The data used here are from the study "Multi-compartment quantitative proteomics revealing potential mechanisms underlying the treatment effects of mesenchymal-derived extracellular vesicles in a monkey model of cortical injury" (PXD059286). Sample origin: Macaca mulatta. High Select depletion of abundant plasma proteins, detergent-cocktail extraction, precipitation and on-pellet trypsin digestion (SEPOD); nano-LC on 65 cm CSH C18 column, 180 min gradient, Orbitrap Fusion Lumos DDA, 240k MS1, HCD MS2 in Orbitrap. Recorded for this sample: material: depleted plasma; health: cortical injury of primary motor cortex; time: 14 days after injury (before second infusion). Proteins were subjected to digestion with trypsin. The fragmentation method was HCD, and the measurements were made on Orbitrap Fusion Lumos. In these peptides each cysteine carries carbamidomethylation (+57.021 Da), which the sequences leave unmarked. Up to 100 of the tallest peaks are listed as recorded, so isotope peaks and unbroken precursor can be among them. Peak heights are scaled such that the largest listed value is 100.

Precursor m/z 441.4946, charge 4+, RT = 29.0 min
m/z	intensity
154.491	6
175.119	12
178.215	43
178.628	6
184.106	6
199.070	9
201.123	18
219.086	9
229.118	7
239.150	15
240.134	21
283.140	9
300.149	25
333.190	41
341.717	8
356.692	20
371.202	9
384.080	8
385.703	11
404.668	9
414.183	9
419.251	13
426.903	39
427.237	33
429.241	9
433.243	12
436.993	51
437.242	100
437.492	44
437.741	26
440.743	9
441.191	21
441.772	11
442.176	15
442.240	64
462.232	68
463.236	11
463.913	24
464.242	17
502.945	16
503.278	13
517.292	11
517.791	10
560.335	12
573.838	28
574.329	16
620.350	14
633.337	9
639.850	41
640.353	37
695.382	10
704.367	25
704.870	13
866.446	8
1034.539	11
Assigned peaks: 175.119 is y1; 333.190 is y3; 462.232 is y4; 300.149 is y5^2; 356.692 is y6^2; 639.850 is y11^2; 426.903 is y11^3; 704.367 is y12^2; 502.945 is y13^3; 239.150 is b2-H2O; 240.134 is b2-NH3; 517.292 is b9-H2O^2; 573.838 is b10-H2O^2; 574.329 is b10-NH3^2; 436.993 is precursor-H2O^4; 437.242 is precursor-NH3^4; 201.123 is internal VE-CO; 229.118 is internal VE; 427.237 is y11^3 13C; 437.492 is precursor-NH3^4 13C; 437.741 is precursor-NH3^4 13C2; 463.236 is y4 13C; 503.278 is y13^3 13C; 517.791 is b9-H2O^2 13C; 640.353 is y11^2 13C; 704.870 is y12^2 13C
Putative peptide: QKVEPLRAELHEGTR
Assignment confidence: 99%
Modifications: none; Elemental formula: C75H127N25O24; Cleavages seen: 8 of 14; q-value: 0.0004; Source protein: Apolipoprotein A-I (APOA1, F7FQM7); Observed mass: 1761.949 Da